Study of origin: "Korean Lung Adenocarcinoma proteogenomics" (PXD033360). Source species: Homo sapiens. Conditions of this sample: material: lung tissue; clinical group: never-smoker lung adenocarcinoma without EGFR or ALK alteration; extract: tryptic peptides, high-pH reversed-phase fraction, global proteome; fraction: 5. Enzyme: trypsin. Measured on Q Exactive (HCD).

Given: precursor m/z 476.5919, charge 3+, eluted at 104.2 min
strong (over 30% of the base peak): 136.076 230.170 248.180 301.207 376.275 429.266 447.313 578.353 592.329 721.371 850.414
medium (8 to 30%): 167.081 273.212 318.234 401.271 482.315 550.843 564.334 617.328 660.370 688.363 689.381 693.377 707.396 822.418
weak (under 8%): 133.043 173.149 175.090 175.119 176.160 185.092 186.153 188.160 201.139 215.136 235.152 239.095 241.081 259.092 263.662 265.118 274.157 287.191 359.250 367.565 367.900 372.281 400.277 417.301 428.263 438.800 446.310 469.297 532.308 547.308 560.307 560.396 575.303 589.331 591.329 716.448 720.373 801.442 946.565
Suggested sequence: [TMT6plex]-AQYEEMAK[TMT6plex] (99%)
Mods: a TMT 6/10/11-plex tag on the N-terminus and a TMT 6/10/11-plex tag on K8
Elemental formula: C57[13C]8H104N12[15N]2O19S
Error: +0.5 ppm
Bond coverage: 7 of 7
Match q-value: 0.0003
Precursor neutral mass: 1426.754 Da
Assignments: 136.08 -> Y immonium; 230.17 -> tag ion; 241.08 -> internal EE-H2O; 259.09 -> internal EE; 273.21 -> a1; 301.21 -> b1; 359.25 -> y1-NH3; 376.28 -> y1; 401.27 -> a2; 429.27 -> b2; 447.31 -> y2; 564.33 -> a3; 575.30 -> b3-NH3; 578.35 -> y3; 592.33 -> b3; 689.38 -> y4-H2O; 693.38 -> a4; 707.40 -> y4; 721.37 -> b4; 822.42 -> a5; 850.41 -> b5